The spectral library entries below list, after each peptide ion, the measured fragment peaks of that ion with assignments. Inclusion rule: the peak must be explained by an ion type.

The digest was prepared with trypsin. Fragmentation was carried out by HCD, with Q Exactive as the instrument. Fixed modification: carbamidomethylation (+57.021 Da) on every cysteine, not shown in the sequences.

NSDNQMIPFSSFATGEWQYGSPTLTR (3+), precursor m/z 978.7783
101.071 11 imm Q
120.081 64 imm F
136.075 23 imm Y
159.077 8 internal TG
159.091 65 imm W
175.118 30 y(1)
202.082 21 b(2)
215.139 8 internal TL
217.133 36 internal PF-CO
243.109 18 internal NQ
245.128 31 internal PF
276.166 19 y(2)
314.151 15 internal PFS-H2O
315.144 14 internal WQ
317.107 7 b(3)
332.159 17 internal PFS
358.134 7 internal DNQ
374.148 12 internal NQM
431.150 8 b(4)
502.759 7 y(9)-H2O^2+
542.183 18 b(5)-NH3
559.206 18 b(5)
587.349 76 y(5)
673.219 26 b(6)-NH3
674.386 32 y(6)
690.247 21 b(6)
731.403 100 y(7)
786.306 32 b(7)-NH3
803.336 24 b(7)
894.466 78 y(8)
1005.494 10 y(9)-NH3
1022.527 32 y(9)
1208.606 17 y(10)
1394.664 18 y(12)
1495.693 10 y(13)
Confidence in the match: high

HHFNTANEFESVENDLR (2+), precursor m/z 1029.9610
110.071 59 imm H
120.081 4 imm F
175.118 18 y(1)
247.129 15 a(2)
257.115 2 b(2)-H2O
257.139 10 internal HF-CO
271.176 4 y(2)-NH3
275.124 100 b(2)
285.133 17 internal HF
288.202 65 y(2)
403.233 2 y(3)
404.181 35 b(3)-H2O
422.191 6 b(3)
517.270 8 y(4)
536.230 4 b(4)
619.270 3 b(5)-H2O
646.309 7 y(5)
690.307 2 b(6)-H2O
708.314 3 b(6)
745.382 4 y(6)
822.356 3 b(7)
832.412 10 y(7)
951.395 4 b(8)
952.414 5 y(16)-H2O^2+
952.923 12 y(16)-NH3^2+
961.437 26 y(16)^2+
1020.955 12 precursor-H2O^2+
1108.527 10 y(9)
1237.559 4 y(10)
1351.590 8 y(11)
1422.645 8 y(12)
1523.662 7 y(13)
1620.679 4 y(14)-NH3
1637.734 20 y(14)
1767.743 6 y(15)-NH3
1784.804 28 y(15)
Confidence in the match: high

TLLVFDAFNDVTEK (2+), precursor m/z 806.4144
120.081 25 imm F
129.102 10 y(1)-H2O
130.086 6 y(1)-NH3
147.113 10 y(1)
173.128 4 internal VT-CO
185.165 18 internal LV-CO
187.144 74 a(2)
201.123 6 internal VT
213.159 8 internal LV
215.139 100 b(2)
227.174 3 internal LL
263.102 4 internal FD
276.156 3 y(2)
310.212 3 b(3)-H2O
328.222 47 b(3)
334.139 5 internal FDA
377.201 12 y(3)
399.295 3 a(4)
427.288 5 b(4)
476.271 6 y(4)
591.297 3 y(5)
705.338 7 y(6)
852.418 5 y(7)
923.445 9 y(8)
1038.465 9 y(9)
1185.540 19 y(10)
1284.605 6 y(11)
Confidence in the match: high

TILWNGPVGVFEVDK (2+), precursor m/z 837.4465
120.080 32 imm F
129.102 25 y(1)-H2O
130.086 12 y(1)-NH3
147.112 18 y(1)
159.091 61 imm W
187.144 87 a(2)
215.138 100 b(2)
262.139 13 y(2)
272.174 20 internal LW-CO
277.117 7 internal FE
300.171 26 internal LW
301.128 19 internal WN
328.224 19 b(3)
414.214 9 internal LWN
490.246 8 y(4)
628.343 7 b(5)
637.315 16 y(5)
793.400 15 y(7)
989.514 15 y(9)
1046.554 23 y(10)
1346.652 6 y(12)
Confidence in the match: high

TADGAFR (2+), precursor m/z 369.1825
101.071 20 internal GA-CO
112.087 2 imm R-NH3
120.081 11 imm F
129.066 2 internal GA
145.097 100 a(2)
155.081 5 b(2)-H2O
157.107 2 y(1)-H2O
158.091 6 y(1)-NH3
173.091 29 b(2)
175.118 20 y(1)
244.092 4 internal ADG
305.160 9 y(2)-NH3
315.126 1 internal ADGA
322.186 7 y(2)
547.261 10 y(5)-H2O
548.250 5 y(5)-NH3
565.271 54 y(5)
618.292 2 y(6)-H2O
636.307 26 y(6)
Confidence in the match: fairly high

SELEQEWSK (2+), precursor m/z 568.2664
101.071 8 imm Q
102.055 13 imm E
129.102 27 y(1)-H2O
130.086 19 y(1)-NH3
147.112 30 y(1)
159.091 16 imm W
189.086 100 a(2)
215.138 17 internal EL-CO
217.081 88 b(2)
234.144 21 y(2)
240.096 12 internal EQ-H2O
243.132 15 internal EL
258.107 13 internal EQ
330.164 8 b(3)
371.188 6 internal LEQ
387.151 6 internal EQE
420.223 27 y(3)
531.249 6 y(4)-H2O
549.267 10 y(4)
659.310 9 y(5)-H2O
660.297 15 y(5)-NH3
677.318 19 y(5)
788.349 7 y(6)-H2O
806.365 20 y(6)
919.445 25 y(7)
Confidence in the match: high